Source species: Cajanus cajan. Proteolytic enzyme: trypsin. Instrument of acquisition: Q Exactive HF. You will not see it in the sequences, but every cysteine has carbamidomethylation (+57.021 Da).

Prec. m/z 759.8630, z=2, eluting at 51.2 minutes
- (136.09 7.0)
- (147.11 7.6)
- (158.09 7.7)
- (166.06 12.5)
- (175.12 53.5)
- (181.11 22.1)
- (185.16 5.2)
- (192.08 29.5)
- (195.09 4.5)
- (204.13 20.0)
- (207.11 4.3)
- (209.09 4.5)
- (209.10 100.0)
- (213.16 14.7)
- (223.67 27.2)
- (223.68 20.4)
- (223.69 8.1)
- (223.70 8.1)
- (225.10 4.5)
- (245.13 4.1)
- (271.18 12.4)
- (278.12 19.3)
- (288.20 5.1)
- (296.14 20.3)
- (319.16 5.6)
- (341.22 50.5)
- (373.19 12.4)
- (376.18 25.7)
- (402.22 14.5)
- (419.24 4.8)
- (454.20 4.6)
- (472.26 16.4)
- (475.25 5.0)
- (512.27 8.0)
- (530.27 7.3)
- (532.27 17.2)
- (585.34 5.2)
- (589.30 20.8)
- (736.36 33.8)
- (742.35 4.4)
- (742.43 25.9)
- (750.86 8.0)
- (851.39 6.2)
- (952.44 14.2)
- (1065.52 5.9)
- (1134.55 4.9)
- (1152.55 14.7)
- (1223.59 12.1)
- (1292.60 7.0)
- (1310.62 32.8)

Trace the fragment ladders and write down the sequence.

The 2+ precursor ion, m/z 759.8630, has neutral mass 1517.711 Da.

y ladder as read from the C-terminus, with water plus a proton (19.018) as the base:
y1 147.11: +128.09 = K
y2 204.13: +57.02 = G
y3 319.16: +115.03 = D
y4 376.18: +57.02 = G
y5 475.25: +99.07 = V
y6 532.27: +57.02 = G
y7 589.30: +57.03 = G
y8 736.36: +147.06 = F
y9 851.39: +115.03 = D
y10 952.44: +101.05 = T
y11 1065.52: +113.08 = L/I
y12 1152.55: +87.03 = S
y13 1223.59: +71.04 = A
y14 1310.62: +87.03 = S
Delta mass, final y ion to intact peptide (MH+): 208.10 = perhaps A + H (order unknown)

b fragments, read from the N-terminus, starting with one proton (1.007):
b2 209.10: +208.09 = perhaps A + H (order unknown)
b3 296.14: +87.04 = S
b5 454.20: +158.06 = perhaps A + S, or G + T (order unknown)

What the steps support is {208.09}SASLTDFGGVGDGK; they leave the rest open. L stands for leucine or isoleucine, which have the same mass.

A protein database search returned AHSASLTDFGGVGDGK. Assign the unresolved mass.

AH weighs 208.096, for the gap of 208.09.
The peptide's calculated mass is 1517.711 Da.

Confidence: firm
Interpreted peaks: 209.10 [b2+]; 736.36 [y8+]; 1310.62 [y14+]; 376.18 [y4+]; 181.11 [a2+]; 589.30 [y7+]; 296.14 [b3+]; 204.13 [y2+]; 278.12 [b3-H2O+]; 532.27 [y6+]; 1152.55 [y12+]; 952.44 [y10+]; 1223.59 [y13+]; 750.86 [prec-H2O++]; 147.11 [y1+]; 1292.60 [y14-H2O+]; 851.39 [y9+]; 1065.52 [y11+]; 319.16 [y3+]; 475.25 [y5+]; 1134.55 [y12-H2O+]; 454.20 [b5+]; 225.10 [internal HS]